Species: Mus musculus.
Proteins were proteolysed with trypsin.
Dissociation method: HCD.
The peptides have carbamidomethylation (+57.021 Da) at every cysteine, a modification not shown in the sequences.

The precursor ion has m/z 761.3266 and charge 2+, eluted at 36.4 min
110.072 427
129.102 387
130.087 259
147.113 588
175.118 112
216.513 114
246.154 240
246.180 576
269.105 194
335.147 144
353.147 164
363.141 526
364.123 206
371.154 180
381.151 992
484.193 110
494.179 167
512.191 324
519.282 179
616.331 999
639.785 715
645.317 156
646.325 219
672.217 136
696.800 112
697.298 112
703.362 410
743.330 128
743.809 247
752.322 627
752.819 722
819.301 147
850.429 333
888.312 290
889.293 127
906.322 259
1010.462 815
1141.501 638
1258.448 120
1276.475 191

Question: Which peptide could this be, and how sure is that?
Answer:
  ENHMCFSPGSEVK	very high, 99%

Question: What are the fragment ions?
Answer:
m/z 616.331: y6
m/z 381.151: b3
m/z 1010.462: y9
m/z 752.819: precursor-NH3²⁺
m/z 639.785: y11²⁺
m/z 1141.501: y10
m/z 752.322: precursor-H2O²⁺
m/z 147.113: y1
m/z 246.180: y2
m/z 363.141: b3-H2O
m/z 110.072: Imm-H
m/z 703.362: y7
m/z 129.102: y1-H2O
m/z 850.429: y8
m/z 512.191: b4
m/z 888.312: b7-H2O
m/z 130.087: y1-NH3
m/z 906.322: b7
m/z 364.123: b3-NH3
m/z 269.105: internal-HM
m/z 1276.475: b11
m/z 371.154: internal-PGSE
m/z 519.282: y5
m/z 494.179: b4-H2O
m/z 672.217: b5
m/z 889.293: b7-NH3
m/z 1258.448: b11-H2O
m/z 697.298: y12²⁺+i
m/z 696.800: y12²⁺